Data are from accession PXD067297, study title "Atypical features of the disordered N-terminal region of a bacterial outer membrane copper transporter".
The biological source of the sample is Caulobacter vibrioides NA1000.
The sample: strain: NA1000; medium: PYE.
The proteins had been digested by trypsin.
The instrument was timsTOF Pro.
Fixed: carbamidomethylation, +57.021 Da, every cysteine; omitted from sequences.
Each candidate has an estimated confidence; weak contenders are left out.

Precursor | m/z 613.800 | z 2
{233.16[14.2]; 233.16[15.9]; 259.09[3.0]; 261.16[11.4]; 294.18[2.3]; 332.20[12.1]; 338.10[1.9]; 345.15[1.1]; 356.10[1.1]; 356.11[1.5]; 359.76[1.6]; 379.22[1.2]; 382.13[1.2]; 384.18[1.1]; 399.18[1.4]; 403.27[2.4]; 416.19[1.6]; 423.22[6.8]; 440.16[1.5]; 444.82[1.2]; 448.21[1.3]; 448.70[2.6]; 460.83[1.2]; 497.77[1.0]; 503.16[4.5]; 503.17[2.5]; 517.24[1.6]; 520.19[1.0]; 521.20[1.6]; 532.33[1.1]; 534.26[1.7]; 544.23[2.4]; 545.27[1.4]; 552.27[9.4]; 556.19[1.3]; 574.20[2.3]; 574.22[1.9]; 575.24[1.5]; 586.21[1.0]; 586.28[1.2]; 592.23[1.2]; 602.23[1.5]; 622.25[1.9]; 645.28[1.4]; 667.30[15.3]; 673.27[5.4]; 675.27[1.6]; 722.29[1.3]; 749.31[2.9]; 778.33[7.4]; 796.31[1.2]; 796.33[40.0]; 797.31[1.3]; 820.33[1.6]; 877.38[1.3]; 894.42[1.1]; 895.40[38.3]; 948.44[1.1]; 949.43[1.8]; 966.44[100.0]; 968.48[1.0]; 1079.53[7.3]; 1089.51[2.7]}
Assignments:
  294.18 y(2)
  423.22 y(3)
  552.27 y(4)
  667.30 y(5)
  796.33 y(6)
  895.40 y(7)
  448.21 y(7) 2+
  966.44 y(8)
  1079.53 y(9)
  261.16 b(2)
  332.20 b(3)
  534.26 y(4)-H2O
  778.33 y(6)-H2O
  877.38 y(7)-H2O
  948.44 y(8)-H2O
  949.43 y(8)-NH3
  233.16 a(2)
  259.09 int. EE
Candidate: FLAVEDEEFK
Est. probability: 99%
Formula: C57H83N11O19; Calculated monoisotopic mass: 1225.5867 Da; Bond coverage: 8 of 9; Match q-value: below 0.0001; Protein: NAD(P) transhydrogenase subunit alpha part 1 (CCNA_03414, A0A0H3CC88); Location: 216-225; Measured neutral mass: 1225.585 Da; Order taken from the database: F9-K10